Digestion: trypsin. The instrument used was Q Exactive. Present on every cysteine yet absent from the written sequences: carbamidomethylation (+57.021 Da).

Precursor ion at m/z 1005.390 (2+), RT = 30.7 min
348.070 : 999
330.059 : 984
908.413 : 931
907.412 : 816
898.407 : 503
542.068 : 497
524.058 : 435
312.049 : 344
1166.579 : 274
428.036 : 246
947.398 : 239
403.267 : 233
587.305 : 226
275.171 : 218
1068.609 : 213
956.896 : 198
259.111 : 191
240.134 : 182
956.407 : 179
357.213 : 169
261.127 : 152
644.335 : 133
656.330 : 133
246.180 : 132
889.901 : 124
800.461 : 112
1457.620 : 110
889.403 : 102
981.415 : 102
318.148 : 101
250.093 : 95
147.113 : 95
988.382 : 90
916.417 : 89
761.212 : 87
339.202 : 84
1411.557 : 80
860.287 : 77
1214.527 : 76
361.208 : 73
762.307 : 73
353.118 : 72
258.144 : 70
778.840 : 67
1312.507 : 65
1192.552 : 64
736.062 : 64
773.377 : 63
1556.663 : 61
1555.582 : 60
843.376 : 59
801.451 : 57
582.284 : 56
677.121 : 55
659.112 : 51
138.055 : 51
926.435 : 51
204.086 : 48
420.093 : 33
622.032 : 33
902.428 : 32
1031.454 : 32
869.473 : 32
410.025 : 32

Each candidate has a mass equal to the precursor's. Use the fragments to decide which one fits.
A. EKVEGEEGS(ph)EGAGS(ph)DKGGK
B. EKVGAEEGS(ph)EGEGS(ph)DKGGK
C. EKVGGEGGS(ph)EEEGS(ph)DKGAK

The answer is C, EKVGGEGGS(ph)EEEGS(ph)DKGAK. The b and y ion matches total 3 for A, 3 for B and 5 for C.

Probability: 99%
Labelled peaks: y1 (147.113) | y3 (275.171) | y4 (403.267) | b2 (258.144) | b3 (357.213) | y7-98 (644.335) | y8-98 (773.377) | y9-98 (902.428) | y10-98 (1031.454) | y13-98 (1312.507) | y16-98 (1555.582) | b2-18 (240.134) | b3-18 (339.202) | b6-18 (582.284) | precursor-98^2+ (956.407)